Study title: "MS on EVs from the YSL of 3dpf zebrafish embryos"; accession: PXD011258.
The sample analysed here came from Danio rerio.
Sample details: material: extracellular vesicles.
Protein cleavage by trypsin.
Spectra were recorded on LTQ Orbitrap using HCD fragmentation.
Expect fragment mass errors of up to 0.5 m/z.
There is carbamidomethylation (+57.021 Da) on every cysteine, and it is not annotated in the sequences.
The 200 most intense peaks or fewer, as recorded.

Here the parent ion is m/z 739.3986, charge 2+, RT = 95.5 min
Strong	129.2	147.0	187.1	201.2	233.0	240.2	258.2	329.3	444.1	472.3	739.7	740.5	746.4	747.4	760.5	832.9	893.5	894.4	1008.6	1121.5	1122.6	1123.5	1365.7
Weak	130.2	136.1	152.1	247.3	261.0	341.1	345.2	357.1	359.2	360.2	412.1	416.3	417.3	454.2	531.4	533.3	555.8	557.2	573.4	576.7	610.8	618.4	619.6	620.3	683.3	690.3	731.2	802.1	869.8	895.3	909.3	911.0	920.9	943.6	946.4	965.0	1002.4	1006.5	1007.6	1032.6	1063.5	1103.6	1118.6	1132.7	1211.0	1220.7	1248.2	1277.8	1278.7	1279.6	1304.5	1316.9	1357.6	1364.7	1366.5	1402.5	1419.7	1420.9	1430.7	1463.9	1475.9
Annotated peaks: 147.0: y1+; 345.2: y3+; 416.3: y4+; 531.4: y5+; 618.4: y6+; 746.4: y8+; 893.5: y9+; 1006.5: y10+; 1121.5: y11+; 1220.7: y12+; 610.8: y12++; 1277.8: y13+; 1364.7: y14+; 201.2: b2+; 258.2: b3+; 357.1: b4+; 472.3: b5+; 129.2: y1-H2O+; 1103.6: y11-H2O+; 240.2: b3-H2O+; 454.2: b5-H2O+; 329.3: a4+; 444.1: a5+; 557.2: a6+; 747.4: y8+ iso1
Top hit: ISGVDLFGASDAVVK
Confidence in the match: confident
Modified residues: none
Molecular formula: C66H108N16O22
Explained intensity: 41%
Backbone bonds with an ion: 12 of 14
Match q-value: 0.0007
Protein: Coatomer subunit alpha (copa, Q6DRK5)
Residues: 184-198
Taxon: Danio rerio
Order taken from the database: G8-A9